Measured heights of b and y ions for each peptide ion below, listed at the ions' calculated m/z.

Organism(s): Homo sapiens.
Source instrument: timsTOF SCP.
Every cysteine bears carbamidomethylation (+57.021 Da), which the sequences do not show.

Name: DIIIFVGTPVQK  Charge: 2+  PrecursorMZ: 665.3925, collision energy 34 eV
229.118=387 [b2+] / 275.171=308 [y2+] / 342.202=1000 [b3+] / 374.240=192 [y3+] / 455.286=397 [b4+] / 471.293=589 [y4+] /
572.340=311 [y5+] / 602.355=66 [b5+] / 629.362=540 [y6+] / 701.423=172 [b6+] / 728.430=288 [y7+] / 875.499=556 [y8+] /
988.583=261 [y9+] / 1101.667=189 [y10+]

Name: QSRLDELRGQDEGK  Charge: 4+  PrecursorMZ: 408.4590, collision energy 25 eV
372.199=612 [b3+] / 448.204=589 [y4+] / 451.738=903 [y8++] / 485.283=858 [b4+] / 516.259=843 [y9++] / 528.283=1000 [b9++] /
592.313=985 [b10++] / 649.826=798 [b11++] / 842.437=642 [b7+]

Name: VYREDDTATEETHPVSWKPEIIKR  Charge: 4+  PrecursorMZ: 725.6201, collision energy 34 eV
378.242=733 [y6++] / 529.382=589 [y4+] / 658.425=308 [y5+] / 676.906=815 [y11++] / 755.477=1000 [y6+] / 774.334=678 [b13++] /
879.384=137 [b7+] / 950.421=623 [b8+]

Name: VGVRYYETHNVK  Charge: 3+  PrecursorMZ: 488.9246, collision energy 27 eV
299.669=623 [y5++] / 360.224=593 [y3+] / 412.267=575 [b4+] / 497.283=563 [y4+] / 553.275=1000 [b9++] / 575.330=407 [b5+] /
598.331=425 [y5+] / 610.296=725 [b10++] / 654.838=479 [y10++] / 683.349=928 [y11++] / 727.373=473 [y6+] / 738.393=455 [b6+] /
867.436=539 [b7+] / 968.484=198 [b8+]

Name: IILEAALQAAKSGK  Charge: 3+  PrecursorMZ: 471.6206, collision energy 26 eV
204.134=1000 [y2+] / 227.175=679 [b2+] / 340.259=582 [b3+] / 537.301=558 [y11++] / 593.843=794 [y12++] / 650.385=746 [y13++]

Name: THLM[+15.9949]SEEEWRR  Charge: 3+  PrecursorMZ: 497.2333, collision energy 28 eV
239.114=343 [b2+] / 259.153=420 [y3++] / 352.198=533 [b3+] / 452.717=775 [y6++] / 496.233=757 [y7++] / 569.751=556 [y8++] /
626.293=1000 [y9++] / 646.342=355 [y4+] / 658.290=609 [b10++]

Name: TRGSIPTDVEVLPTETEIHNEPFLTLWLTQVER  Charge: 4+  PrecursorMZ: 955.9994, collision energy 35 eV
515.294=658 [b5+] / 573.319=1000 [y9++] / 632.336=541 [y5+] / 634.846=534 [b12++] / 745.420=370 [y6+] / 931.500=158 [y7+] /
1044.584=144 [y8+] / 1338.679=541 [b24++]

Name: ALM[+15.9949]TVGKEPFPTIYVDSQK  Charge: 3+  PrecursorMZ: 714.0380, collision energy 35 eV
362.203=726 [y3+] / 423.723=314 [b8++] / 433.212=261 [b4+] / 472.250=425 [b9++] / 525.777=778 [y9++] / 532.280=536 [b5+] /
545.784=471 [b10++] / 576.299=686 [y5+] / 589.301=647 [b6+] / 717.396=438 [b7+] / 739.362=458 [y6+] / 804.917=549 [y14++] /
846.439=301 [b8+] / 852.446=405 [y7+] / 854.451=1000 [y15++] / 943.492=418 [b9+] / 953.494=458 [y8+] / 978.493=641 [y17++] /
1050.547=346 [y9+] / 1090.560=85 [b10+] / 1294.668=274 [y11+]

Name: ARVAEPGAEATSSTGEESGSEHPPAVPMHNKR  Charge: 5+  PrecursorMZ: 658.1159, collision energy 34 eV
277.662=945 [y4++] / 341.188=703 [b7++] / 391.708=335 [y6++] / 441.227=1000 [b9++] / 441.242=659 [y7++] / 527.294=659 [b5+] /
554.316=423 [y4+] / 573.814=742 [y10++] / 681.368=742 [b7+] / 752.405=687 [b8+] / 778.891=566 [y14++] / 782.409=544 [y6+] /
881.448=346 [b9+] / 881.477=192 [y7+] / 886.928=368 [y16++] / 952.485=522 [b10+] / 979.961=242 [y18++] / 1049.567=231 [y9+] /
1168.040=483 [y22++]

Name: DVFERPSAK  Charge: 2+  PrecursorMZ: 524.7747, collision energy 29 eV
558.336=725 [y5+] / 647.315=908 [b5+] / 687.378=796 [y6+] / 834.447=694 [y7+] / 902.437=1000 [b8+]

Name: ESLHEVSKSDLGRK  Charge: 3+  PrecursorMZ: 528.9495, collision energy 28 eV
360.235=735 [y3+] / 467.225=583 [b4+] / 473.319=371 [y4+] / 588.346=803 [y5+] / 596.267=402 [b5+] / 628.341=1000 [y11++] /
675.378=371 [y6+] / 695.336=758 [b6+] / 782.368=258 [b7+]

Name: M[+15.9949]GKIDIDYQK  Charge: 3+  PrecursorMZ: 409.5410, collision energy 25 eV
333.159=526 [b3+] / 438.235=664 [y3+] / 446.243=595 [b4+] / 553.262=991 [y4+] / 561.270=1000 [b5+] / 781.373=535 [y6+] /
894.457=707 [y7+]